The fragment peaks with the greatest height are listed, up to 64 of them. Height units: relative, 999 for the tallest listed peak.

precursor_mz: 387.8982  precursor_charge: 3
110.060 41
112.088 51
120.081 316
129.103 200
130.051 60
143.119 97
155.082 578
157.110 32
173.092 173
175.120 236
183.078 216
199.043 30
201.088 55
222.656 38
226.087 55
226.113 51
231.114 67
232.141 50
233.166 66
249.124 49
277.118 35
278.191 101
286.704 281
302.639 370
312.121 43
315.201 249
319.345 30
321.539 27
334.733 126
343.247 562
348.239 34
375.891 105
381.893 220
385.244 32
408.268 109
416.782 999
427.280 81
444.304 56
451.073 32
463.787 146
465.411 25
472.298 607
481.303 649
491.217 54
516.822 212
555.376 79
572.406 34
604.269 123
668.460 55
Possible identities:
1) EAEFLKLRR: 0.99
Theoretical neutral mass: 1160.6666 Da
Share of listed intensity explained: 68%
Cleavages seen: 7 of 8
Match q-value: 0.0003
Order not fixed by the main ion series: L7-R8
What each peak is: 416.782 -> y6 2+; 481.303 -> y7 2+; 472.298 -> y7-H2O 2+; 343.247 -> y5 2+; 120.081 -> immonium F; 286.704 -> y4 2+; 175.120 -> y1; 381.893 -> precursor-H2O 3+; 183.078 -> b2-H2O; 516.822 -> y8 2+; 173.092 -> a2; 334.733 -> y5-NH3 2+; 408.268 -> y6-NH3 2+; 278.191 -> y4-NH3 2+; 427.280 -> y3-NH3; 555.376 -> y4-NH3; 444.304 -> y3; 201.088 -> b2; 668.460 -> y5-NH3; 112.088 -> immonium R-NH3; 249.124 -> internal EF-CO; 312.121 -> b3-H2O; 222.656 -> y3 2+; 277.118 -> internal EF; 572.406 -> y4; 157.110 -> y1-H2O

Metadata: The study's record names Anolis carolinensis and Pogona vitticeps. Experimental condition: material: back skin. Proteins were digested with trypsin. The mass spectrometer used was Orbitrap Exploris 480, with HCD as the fragmentation method.